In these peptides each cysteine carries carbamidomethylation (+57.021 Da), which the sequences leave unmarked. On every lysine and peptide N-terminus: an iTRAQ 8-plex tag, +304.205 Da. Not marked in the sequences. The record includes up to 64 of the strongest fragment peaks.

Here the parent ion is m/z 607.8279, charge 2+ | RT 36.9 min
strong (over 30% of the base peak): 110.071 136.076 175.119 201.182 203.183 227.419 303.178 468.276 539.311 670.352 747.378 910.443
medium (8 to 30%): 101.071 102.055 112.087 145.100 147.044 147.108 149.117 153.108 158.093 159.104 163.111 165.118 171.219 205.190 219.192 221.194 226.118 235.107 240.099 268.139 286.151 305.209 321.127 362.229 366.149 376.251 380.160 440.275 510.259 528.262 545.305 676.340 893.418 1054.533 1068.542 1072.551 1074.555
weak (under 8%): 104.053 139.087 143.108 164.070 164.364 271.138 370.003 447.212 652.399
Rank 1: YAMLEQR (95%)
Chemical formula: C46[13C]7H87N14[15N]O15S | Mass error: -1.6 ppm | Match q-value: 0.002 | Source protein: Xylulose kinase (A0A8C2R0Z7) | Position in protein: 520-526 | Neutral mass: 1213.641 Da | Order not shown by the fragments: L4-E5
Identified fragments: 175.119 (y(1)); 303.178 (y(2)); 545.305 (y(4)); 676.340 (y(5)); 747.378 (y(6)); 468.276 (b(1)); 539.311 (b(2)); 670.352 (b(3)); 158.093 (y(1)-NH3); 286.151 (y(2)-NH3); 440.275 (a(1)); 101.071 (Imm-Q); 102.055 (Imm-E); 104.053 (Imm-M); 112.087 (Imm-R-NH3); 136.076 (Imm-Y)

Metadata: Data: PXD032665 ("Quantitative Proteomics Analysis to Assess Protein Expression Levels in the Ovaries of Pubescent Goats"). Taxon: Capra hircus. Sample details: strain: Anhui white goat; material: ovary; itraq mix: prepubertal and pubertal ovaries. The proteins were cleaved with trypsin. Instrument of acquisition: Q Exactive HF.